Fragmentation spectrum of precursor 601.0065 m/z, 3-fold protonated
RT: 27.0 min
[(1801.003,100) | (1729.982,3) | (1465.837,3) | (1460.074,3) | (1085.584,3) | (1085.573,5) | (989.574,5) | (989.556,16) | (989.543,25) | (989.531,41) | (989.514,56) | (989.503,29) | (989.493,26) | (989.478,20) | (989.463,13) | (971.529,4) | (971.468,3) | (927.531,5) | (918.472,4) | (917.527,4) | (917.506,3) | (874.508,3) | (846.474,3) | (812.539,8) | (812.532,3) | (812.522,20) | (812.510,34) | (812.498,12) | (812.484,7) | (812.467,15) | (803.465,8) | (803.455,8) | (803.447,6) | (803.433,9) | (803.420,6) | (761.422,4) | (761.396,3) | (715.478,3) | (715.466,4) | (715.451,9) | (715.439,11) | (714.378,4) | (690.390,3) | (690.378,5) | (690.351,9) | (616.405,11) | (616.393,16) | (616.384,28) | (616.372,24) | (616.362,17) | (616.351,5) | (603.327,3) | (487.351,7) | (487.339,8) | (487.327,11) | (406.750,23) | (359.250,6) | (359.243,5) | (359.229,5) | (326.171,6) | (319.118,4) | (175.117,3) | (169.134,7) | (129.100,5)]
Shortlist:
#1 ADLFRGTLDPVEKALR 0.99
PTMs: none; Mass error: +4.6 ppm; Cleavages seen: 10 of 15; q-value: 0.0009; Organism: Homo sapiens; Precursor neutral mass: 1799.998 Da; Order not fixed by the main ion series: D2-R5, G6-T7, A14-L15
Assignments: 175.117: y1 | 359.243: y3 | 406.750: y7^2+ | 487.339: y4 | 603.327: b5 | 616.372: y5 | 715.451: y6 | 761.396: b7 | 812.498: y7 | 927.531: y8 | 989.503: b9 | 1729.982: y15 | 1801.003: p

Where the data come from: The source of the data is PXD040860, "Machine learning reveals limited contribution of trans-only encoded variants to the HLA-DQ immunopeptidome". Sample source (organism): Homo sapiens. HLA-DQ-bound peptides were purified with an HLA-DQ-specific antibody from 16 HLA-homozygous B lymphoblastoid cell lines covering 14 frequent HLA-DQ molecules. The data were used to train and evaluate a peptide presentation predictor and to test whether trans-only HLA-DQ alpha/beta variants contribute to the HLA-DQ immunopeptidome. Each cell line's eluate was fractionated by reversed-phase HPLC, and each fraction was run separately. Sample conditions: run type: fraction series; strain: IHW09063; material: HLA-homozygous B lymphoblastoid cells; medium: RPMI with 15% fetal bovine serum and sodium pyruvate; extract: HLA-DQ-bound peptides (SPVL3 antibody affinity eluate); fraction: RP-HPLC fraction 23. These peptides were analyzed without prior protease digestion. Run on TripleTOF 5600.